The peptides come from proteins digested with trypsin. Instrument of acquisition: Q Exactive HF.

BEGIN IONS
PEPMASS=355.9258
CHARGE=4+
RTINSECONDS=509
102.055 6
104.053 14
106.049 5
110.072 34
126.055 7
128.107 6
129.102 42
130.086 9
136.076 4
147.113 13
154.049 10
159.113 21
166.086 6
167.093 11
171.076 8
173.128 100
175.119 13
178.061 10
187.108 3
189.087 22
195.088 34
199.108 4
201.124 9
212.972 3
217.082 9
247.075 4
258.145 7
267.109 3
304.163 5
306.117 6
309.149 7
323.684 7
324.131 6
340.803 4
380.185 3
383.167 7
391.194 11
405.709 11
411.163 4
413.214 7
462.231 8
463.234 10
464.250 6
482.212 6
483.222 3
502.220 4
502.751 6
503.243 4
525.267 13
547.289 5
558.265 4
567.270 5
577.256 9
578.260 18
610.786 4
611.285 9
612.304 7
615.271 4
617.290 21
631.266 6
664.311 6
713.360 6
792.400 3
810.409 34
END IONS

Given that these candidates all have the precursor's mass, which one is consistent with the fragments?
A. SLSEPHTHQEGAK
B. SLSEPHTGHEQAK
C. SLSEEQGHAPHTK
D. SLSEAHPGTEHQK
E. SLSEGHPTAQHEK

E, sequence SLSEGHPTAQHEK.

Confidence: 0.99
Peak labels:
147.113	y1
413.214	y3
612.304	y5
713.360	y6
810.409	y7
405.709	y7++
502.751	y9++
567.270	y10++
610.786	y11++
201.124	b2
129.102	y1-H2O
130.086	y1-NH3
258.145	y2-H2O
792.400	y7-H2O
558.265	y10-H2O++
173.128	a2
306.117	int(EGH-H2O)
324.131	int(EGH)
411.163	int(SEGH)
102.055	imm E
110.072	imm H